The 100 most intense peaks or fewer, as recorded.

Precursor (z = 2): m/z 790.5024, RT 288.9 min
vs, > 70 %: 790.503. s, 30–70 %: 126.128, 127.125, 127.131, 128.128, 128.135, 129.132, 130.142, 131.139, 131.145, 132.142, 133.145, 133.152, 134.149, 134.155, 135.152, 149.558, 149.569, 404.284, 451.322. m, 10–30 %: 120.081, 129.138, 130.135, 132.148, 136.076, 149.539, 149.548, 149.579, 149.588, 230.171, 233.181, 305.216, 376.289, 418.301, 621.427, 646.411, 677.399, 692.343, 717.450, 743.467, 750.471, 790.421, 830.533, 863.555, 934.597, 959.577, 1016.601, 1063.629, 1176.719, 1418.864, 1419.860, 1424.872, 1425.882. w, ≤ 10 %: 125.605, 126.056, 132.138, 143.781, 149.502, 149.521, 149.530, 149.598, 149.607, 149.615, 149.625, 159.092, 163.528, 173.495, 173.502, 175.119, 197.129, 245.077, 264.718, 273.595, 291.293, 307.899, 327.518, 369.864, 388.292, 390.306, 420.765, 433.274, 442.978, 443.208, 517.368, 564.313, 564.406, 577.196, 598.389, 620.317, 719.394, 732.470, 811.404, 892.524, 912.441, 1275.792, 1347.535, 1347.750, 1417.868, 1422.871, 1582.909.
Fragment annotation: precursor^2 790.503; tag reporter 135.152; tag reporter 133.145; tag reporter 134.149; tag reporter 133.152; tag reporter 132.142; tag reporter 130.142; tag reporter 129.132; tag reporter 128.128; tag reporter 128.135; y1 451.322; tag reporter 127.131; tag reporter 131.139; tag reporter 131.145; tag reporter 127.125; tag reporter 134.155; b1 404.284; tag reporter 126.128; tag reporter 132.148; whole tag 305.216; tag reporter 130.135; b4 717.450; tag reporter 129.138; a1 376.289; y8 1176.719; y7 1063.629; b7 1016.601; y5 863.555; b2 517.368; y2 564.406; tag reporter 132.138
First choice: [+304.2071]-VLAEVEALK[+304.2071]
Posterior probability: 75%
Other contenders: [+304.2071]-VLEAVEALK[+304.2071] (prob. 20%)
Measured neutral mass: 1578.990 Da

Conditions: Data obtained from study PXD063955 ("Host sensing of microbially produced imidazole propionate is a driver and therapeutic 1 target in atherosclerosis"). Derived from Mus musculus. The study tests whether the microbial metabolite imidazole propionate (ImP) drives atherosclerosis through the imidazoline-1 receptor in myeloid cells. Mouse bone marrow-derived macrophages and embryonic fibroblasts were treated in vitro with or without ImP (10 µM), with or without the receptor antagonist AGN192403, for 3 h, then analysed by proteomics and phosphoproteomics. Digestion enzyme: trypsin. Precursors were fragmented using HCD; instrument: Orbitrap Fusion.